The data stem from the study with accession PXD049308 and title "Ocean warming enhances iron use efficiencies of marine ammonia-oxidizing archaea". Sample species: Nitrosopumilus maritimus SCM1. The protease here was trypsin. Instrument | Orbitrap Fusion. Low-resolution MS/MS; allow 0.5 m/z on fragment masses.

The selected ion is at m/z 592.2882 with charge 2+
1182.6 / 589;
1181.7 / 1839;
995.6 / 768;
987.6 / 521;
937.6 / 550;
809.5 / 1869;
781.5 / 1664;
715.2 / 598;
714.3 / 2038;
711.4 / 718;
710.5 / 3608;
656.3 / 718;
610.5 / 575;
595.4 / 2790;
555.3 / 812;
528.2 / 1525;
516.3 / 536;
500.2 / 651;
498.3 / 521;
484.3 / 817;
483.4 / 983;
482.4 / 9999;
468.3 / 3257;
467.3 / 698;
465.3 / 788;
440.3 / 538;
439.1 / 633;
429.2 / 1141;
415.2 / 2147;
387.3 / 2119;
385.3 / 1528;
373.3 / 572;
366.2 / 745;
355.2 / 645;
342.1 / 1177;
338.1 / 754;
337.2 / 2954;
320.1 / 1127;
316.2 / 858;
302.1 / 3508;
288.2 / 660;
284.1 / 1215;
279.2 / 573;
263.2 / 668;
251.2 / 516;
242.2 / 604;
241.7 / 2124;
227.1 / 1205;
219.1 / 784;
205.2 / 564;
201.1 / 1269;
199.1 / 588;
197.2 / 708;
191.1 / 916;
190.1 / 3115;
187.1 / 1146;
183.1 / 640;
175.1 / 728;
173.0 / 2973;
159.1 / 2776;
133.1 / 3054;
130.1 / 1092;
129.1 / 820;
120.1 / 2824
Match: VSDIITSMFGN (confidence 99%)
Formula: C51H82N12O18S
Precursor mass error: +2.3 ppm
Matched intensity: 39%
Bond coverage: 9 of 10
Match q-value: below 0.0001
Organism: Nitrosopumilus maritimus
Precursor neutral mass: 1182.562 Da
Order not fixed by the main ion series: V1-S2
Identified fragments: 120.1 immonium F, 133.1 y1, 159.1 a2, 173.0 y2-NH3, 187.1 b2, 190.1 y2, 284.1 b3-H2O, 302.1 b3, 320.1 y3-NH3, 337.2 y3, 387.3 a4, 415.2 b4, 468.3 y4, 500.2 a5, 528.2 b5, 555.3 y5, 656.3 y6